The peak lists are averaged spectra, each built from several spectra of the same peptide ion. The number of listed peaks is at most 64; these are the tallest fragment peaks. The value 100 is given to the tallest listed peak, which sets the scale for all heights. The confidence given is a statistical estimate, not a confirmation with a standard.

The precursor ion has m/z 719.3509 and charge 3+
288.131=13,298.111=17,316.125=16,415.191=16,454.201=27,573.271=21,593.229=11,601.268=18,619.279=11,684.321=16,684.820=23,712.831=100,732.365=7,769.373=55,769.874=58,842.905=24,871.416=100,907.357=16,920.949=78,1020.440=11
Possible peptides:
- EWVGFLGPIHIWQGMDDR, probability 0.99
PTMs: none
Theoretical neutral mass: 2155.0309 Da
Share of listed intensity explained: 90%
Backbone bonds with an ion: 9 of 17
Residues the ladder does not order: E1-W2, P8-H10, W12-Q13, G14-R18
Assignments:
288.131=13 a2,298.111=17 ?,316.125=16 b2,415.191=16 b3,454.201=27 ?,573.271=21 ?,593.229=11 y5,601.268=18 b5-18,619.279=11 b5,684.321=16 y11^2,684.820=23 y11^2+i,712.831=100 y12^2,732.365=7 b6,769.373=55 y13^2,769.874=58 y13^2+i,842.905=24 y14^2,871.416=100 y15^2,907.357=16 y7,920.949=78 y16^2,1020.440=11 y8

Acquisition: The sample analysed here came from Zea mays. For these spectra the fragmentation method was CID.